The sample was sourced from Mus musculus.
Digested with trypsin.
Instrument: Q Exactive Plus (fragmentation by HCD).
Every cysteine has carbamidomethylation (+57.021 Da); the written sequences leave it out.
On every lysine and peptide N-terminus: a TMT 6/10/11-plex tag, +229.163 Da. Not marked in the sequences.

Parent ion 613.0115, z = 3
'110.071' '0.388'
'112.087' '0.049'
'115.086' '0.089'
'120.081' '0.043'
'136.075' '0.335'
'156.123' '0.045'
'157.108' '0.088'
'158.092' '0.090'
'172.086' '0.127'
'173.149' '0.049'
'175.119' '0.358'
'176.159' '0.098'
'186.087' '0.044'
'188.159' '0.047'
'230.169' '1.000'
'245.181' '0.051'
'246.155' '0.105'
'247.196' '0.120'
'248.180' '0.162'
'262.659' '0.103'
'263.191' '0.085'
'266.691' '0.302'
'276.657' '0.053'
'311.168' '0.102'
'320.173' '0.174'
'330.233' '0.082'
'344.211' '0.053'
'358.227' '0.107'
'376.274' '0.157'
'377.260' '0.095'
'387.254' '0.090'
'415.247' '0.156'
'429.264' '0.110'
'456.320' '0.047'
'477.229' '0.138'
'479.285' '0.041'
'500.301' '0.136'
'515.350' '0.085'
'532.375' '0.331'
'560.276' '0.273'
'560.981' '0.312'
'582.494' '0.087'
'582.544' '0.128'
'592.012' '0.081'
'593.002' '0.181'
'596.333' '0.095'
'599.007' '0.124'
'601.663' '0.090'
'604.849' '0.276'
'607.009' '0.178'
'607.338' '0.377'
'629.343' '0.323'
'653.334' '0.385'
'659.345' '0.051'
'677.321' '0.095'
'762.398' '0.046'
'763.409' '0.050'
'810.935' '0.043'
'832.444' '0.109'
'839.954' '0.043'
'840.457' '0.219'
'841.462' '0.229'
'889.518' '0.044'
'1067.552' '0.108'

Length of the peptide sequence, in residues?
Residues: 11.

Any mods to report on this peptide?
No modification to report.

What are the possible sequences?
QAAEYREIDKR
Match probability: 99%

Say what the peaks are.
175.119 is y1 | 532.375 is y2 | 266.691 is y2(2+) | 604.849 is y7(2+) | 358.227 is b1 | 429.264 is b2 | 500.301 is b3 | 629.343 is b4 | 653.334 is b9(2+) | 157.108 is y1-18 | 158.092 is y1-17 | 515.350 is y2-17 | 596.333 is y7-17(2+) | 330.233 is a1 | 607.009 is parent-18(3+) | 607.338 is parent-17(3+) | 112.087 is imm R-17 | 136.075 is imm Y | 230.169 is whole tag